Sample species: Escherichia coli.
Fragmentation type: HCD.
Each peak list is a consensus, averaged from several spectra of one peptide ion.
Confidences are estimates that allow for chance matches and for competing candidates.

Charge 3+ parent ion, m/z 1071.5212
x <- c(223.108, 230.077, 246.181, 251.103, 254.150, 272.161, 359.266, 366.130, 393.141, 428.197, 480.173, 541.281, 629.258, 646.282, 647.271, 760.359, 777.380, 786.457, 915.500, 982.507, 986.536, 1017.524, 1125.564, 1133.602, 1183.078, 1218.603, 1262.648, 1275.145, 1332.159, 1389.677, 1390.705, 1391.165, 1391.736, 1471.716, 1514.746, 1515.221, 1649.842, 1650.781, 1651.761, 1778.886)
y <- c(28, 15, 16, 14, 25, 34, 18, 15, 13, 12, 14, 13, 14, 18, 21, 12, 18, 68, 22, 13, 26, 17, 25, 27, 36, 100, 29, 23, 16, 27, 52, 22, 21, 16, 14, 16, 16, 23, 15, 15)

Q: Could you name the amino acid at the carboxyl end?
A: K = lysine.

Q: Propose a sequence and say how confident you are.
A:
- ALSYN[Deamidated]NIADTDAALEC[Carbamidomethyl]VKEFAEPAC[Carbamidomethyl]VIVK, probability 0.90
- ALSYNN[Deamidated]IADTDAALEC[Carbamidomethyl]VKEFAEPAC[Carbamidomethyl]VIVK, probability 0.10

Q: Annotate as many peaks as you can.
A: 223.108: SY-CO internal | 230.077: N[Deamidated]N internal | 246.181: y2 | 251.103: SY internal | 254.150: b3-H2O | 272.161: b3 | 359.266: y3 | 366.130: SYN[Deamidated] internal | 393.141: YN[Deamidated]N internal | 428.197: PAC[Carbamidomethyl]V internal | 480.173: SYN[Deamidated]N internal | 541.281: PAC[Carbamidomethyl]VI internal | 646.282: b6-H2O | 647.271: b6-NH3 | 760.359: b7-NH3 | 777.380: b7 | 786.457: y7 | 915.500: y8 | 986.536: y9 | 1017.524: y18^2 | 1125.564: y20^2 | 1133.602: y10 | 1183.078: y21^2 | 1218.603: y22^2 | 1262.648: y11 | 1275.145: y23^2 | 1332.159: y24^2 | 1389.677: y25^2 | 1649.842: y14 | 1778.886: y15

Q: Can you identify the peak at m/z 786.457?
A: The peak at m/z 786.457 comes from y7, that is, the last 7 residues (PACVIVK), charge 1+.

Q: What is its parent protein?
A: Bifunctional purine biosynthesis protein PurH (purH, P15639), residues 259 to 287.

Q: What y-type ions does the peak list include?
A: y2, y3, y7, y8, y9, y10, y11, y14, y15, y18, y20, y21, y22, y23, y24 and y25.